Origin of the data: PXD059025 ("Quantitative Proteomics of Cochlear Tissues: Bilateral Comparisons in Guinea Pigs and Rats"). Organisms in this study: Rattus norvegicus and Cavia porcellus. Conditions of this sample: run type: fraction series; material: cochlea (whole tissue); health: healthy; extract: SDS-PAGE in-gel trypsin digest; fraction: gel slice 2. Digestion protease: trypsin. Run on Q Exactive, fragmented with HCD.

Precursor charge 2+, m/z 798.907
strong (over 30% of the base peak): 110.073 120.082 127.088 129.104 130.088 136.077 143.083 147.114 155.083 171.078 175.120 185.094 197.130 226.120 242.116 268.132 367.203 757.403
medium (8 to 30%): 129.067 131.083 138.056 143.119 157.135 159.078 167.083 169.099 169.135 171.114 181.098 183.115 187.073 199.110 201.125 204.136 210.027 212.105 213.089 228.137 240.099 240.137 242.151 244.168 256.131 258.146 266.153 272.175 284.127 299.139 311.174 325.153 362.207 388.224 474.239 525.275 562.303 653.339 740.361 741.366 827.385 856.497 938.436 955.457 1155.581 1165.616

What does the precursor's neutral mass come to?
Taking the proton mass 1.00728 off the m/z and then multiplying by 2 gives 1595.799 Da.

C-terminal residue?
It is lysine (K).

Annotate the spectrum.
y1 (147.11) | y3 (362.21) | y7 (740.36) | y9 (955.46) | y11 (1155.58) | b1 (159.08) | b2 (256.13) | y1-18 (129.10) | y1-17 (130.09) | y2-17 (258.15) | y9-17 (938.44) | b3-18 (325.15) | b5-18 (525.28) | a1 (131.08) | a2 (228.14) | immonium F (120.08)

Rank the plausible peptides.
[+57.0215]-TPSVTVQSSGSFSQK
Estimated confidence: very likely

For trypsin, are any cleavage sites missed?
None were missed.

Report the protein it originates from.
Alpha-1-inhibitor 3 (A1i3, P14046, Rattus norvegicus), residues 1278 to 1292; the same sequence is also encoded elsewhere (other genes: 3).

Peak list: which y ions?
y1, y3, y7, y9 and y11.